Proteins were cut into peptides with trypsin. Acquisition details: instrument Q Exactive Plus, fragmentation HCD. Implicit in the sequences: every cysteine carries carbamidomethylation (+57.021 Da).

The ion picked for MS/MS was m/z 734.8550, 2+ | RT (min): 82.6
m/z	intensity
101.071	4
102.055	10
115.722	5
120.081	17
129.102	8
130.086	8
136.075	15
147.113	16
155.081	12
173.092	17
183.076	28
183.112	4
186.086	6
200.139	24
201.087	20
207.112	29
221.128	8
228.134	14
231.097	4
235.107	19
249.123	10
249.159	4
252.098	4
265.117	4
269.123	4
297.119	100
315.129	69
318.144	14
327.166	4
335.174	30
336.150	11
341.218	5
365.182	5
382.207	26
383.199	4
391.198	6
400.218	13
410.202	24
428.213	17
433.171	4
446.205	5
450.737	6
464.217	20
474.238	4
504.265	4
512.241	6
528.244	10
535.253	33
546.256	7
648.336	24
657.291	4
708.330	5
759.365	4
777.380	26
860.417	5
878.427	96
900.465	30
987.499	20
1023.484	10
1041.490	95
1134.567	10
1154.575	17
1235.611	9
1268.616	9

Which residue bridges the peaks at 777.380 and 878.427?
Difference 101.047, in line with threonine (T) (residue mass 101.048).

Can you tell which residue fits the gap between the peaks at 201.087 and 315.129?
They sit 114.042 apart, and that matches asparagine (N) (residue mass 114.043).

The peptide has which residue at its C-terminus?
That is lysine (K).

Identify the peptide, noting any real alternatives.
EANLYTEIAEGMK
How sure: 99%
Lower-ranked matches: nothing close

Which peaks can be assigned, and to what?
a1+: 102.055
y1-H2O+: 129.102
y1-NH3+: 130.086
imm(Y): 136.075
y1+: 147.113
a2+: 173.092
b2-H2O+: 183.076
int(AN): 186.086
int(NL-CO): 200.139
b2+: 201.087
int(NL): 228.134
int(TE): 231.097
int(YT): 265.117
b3-H2O+: 297.119
b3+: 315.129
y3-NH3+: 318.144
y3+: 335.174
int(NLY): 391.198
a4+: 400.218
b4-H2O+: 410.202
b4+: 428.213
y4-H2O+: 446.205
y4+: 464.217
y9-H2O++: 512.241
y5+: 535.253
y6+: 648.336
y7-H2O+: 759.365
y7+: 777.380
y8-H2O+: 860.417
y8+: 878.427
y9-H2O+: 1023.484
y9+: 1041.490
y10+: 1154.575
y11+: 1268.616

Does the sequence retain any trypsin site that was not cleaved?
None present.

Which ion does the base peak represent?
The m/z 297.119 peak is b3-H2O+, meaning the first 3 residues (EAN), charge 1+ after loss of water.

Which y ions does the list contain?
y1, y3, y4, y5, y6, y7, y8, y9, y10 and y11.

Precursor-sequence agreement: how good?
The calculated m/z equals 734.8530; accordingly, the error equals +2.7 ppm.